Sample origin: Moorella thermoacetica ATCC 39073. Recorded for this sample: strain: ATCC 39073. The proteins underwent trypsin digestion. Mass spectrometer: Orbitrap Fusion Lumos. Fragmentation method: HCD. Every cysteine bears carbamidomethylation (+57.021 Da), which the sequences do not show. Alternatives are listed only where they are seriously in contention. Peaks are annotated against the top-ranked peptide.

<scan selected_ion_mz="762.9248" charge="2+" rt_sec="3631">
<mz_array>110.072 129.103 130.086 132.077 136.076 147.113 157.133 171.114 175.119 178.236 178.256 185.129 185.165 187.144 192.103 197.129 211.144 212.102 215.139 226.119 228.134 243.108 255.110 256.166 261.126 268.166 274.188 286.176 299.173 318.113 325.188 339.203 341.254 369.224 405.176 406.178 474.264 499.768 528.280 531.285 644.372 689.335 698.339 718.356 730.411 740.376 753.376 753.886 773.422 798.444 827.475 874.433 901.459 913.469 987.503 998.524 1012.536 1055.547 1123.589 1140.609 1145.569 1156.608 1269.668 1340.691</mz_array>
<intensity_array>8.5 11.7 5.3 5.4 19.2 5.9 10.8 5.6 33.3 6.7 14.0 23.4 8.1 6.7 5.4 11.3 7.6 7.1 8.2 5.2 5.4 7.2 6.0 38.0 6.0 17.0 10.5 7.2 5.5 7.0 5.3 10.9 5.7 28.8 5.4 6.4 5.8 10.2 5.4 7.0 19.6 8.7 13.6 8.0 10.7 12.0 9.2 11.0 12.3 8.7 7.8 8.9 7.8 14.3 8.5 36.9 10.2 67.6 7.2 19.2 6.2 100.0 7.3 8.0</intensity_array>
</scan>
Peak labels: y1 at 175.119; y7 at 798.444; y8 at 913.469; y9 at 1012.536; y10 at 1140.609; b2 at 215.139; b3 at 286.176; y10-NH3 at 1123.589; b2-H2O at 197.129; b3-H2O at 268.166; a2 at 187.144
Possible peptides:
1) LTAVQVDNGPLLER (99%)
Molecular formula: C66H113N19O22
Theoretical neutral mass: 1523.8308 Da
Precursor error: +2.8 ppm
Cleavages seen: 7 of 13
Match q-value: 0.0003
Precursor neutral mass: 1523.835 Da
Order not shown by the fragments: L1-T2, N8-E13